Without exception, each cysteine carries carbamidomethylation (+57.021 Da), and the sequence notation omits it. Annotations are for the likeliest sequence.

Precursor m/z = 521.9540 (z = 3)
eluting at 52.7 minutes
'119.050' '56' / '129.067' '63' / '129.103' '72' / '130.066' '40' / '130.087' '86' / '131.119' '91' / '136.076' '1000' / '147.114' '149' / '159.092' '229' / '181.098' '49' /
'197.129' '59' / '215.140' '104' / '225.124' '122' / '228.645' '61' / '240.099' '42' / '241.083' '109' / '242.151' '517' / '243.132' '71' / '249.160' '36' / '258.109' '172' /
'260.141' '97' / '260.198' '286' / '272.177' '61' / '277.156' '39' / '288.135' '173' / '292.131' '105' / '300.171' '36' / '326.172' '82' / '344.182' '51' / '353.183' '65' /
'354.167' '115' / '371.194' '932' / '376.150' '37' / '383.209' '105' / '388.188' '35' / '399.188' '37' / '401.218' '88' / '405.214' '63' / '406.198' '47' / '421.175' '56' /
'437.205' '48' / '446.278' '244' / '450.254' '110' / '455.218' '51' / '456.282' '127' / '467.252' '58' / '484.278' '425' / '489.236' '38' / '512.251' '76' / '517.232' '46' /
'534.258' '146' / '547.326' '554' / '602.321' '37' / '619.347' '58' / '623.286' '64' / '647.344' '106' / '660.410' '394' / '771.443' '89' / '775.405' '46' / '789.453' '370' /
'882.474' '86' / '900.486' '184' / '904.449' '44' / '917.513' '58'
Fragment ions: [(147.11, "y1"), (260.20, "y2"), (446.28, "y3"), (547.33, "y4"), (660.41, "y5"), (789.45, "y6"), (917.51, "y7"), (242.15, "b2"), (371.19, "b3"), (484.28, "b4"), (647.34, "b5"), (775.41, "b6"), (904.45, "b7"), (129.10, "y1-H2O"), (130.09, "y1-NH3"), (771.44, "y6-H2O"), (900.49, "y7-NH3"), (450.25, "y7-H2O++"), (225.12, "b2-NH3"), (353.18, "b3-H2O"), (354.17, "b3-NH3"), (467.25, "b4-NH3"), (456.28, "a4"), (619.35, "a5"), (197.13, "int LT-H2O"), (215.14, "int LT"), (240.10, "int QE-H2O"), (249.16, "int IY-CO"), (258.11, "int QE"), (260.14, "int TW-CO"), (272.18, "int WL-CO"), (277.16, "int IY"), (288.14, "int TW"), (292.13, "int YQ"), (300.17, "int WL"), (326.17, "int ELT-H2O"), (344.18, "int ELT"), (383.21, "int LTW-H2O"), (388.19, "int EIY-H2O"), (401.22, "int LTW"), (405.21, "int IYQ"), (406.20, "int EIY"), (421.18, "int YQE"), (534.26, "int QEIY"), (136.08, "immonium Y"), (159.09, "immonium W")]
ID: LQEIYQELTWLK [0.99]
Cleavages seen: 10 of 11; Protein: CD209 antigen (CD209, Q9NNX6); Organism: Homo sapiens

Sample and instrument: Origin (species): Homo sapiens. The peptides result from digestion with trypsin. Fragmentation mode: HCD.